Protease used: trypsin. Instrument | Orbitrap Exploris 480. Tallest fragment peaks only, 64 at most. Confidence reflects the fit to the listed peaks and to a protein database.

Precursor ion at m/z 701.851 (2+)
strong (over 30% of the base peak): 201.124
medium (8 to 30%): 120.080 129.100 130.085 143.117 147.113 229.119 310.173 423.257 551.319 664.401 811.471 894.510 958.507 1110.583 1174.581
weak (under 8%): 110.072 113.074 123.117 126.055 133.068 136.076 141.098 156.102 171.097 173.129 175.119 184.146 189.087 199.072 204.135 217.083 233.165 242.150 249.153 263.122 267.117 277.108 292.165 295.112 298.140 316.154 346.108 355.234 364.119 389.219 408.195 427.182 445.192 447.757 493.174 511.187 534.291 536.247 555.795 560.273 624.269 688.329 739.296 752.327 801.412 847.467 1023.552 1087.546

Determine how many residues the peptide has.
It has 11 residues.

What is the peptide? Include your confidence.
1) DISEM(ox)FLQIYK (confidence 99%)

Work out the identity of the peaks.
| m/z | ion |
|---|---|
| 120.080 | imm F |
| 129.100 | y1-H2O |
| 130.085 | y1-NH3 |
| 136.076 | imm Y |
| 147.113 | y1 |
| 189.087 | int. SE-CO |
| 199.072 | int. SE-H2O |
| 201.124 | a2 |
| 217.083 | int. SE |
| 229.119 | b2 |
| 242.150 | int. LQ |
| 267.117 | int. M(ox)F-CO |
| 292.165 | y2-H2O |
| 295.112 | int. M(ox)F |
| 298.140 | b3-H2O |
| 310.173 | y2 |
| 316.154 | b3 |
| 346.108 | int. SEM(ox)-H2O |
| 355.234 | int. LQI |
| 364.119 | int. SEM(ox) |
| 389.219 | int. FLQ |
| 408.195 | int. M(ox)FL |
| 423.257 | y3 |
| 427.182 | b4-H2O |
| 445.192 | b4 |
| 511.187 | int. SEM(ox)F |
| 534.291 | y4-NH3 |
| 551.319 | y4 |
| 664.401 | y5 |
| 739.296 | b6 |
| 811.471 | y6 |
| 894.510 | y7-CH4SO |
| 958.507 | y7 |
| 1023.552 | y8-CH4SO |
| 1087.546 | y8 |
| 1110.583 | y9-CH4SO |
| 1174.581 | y9 |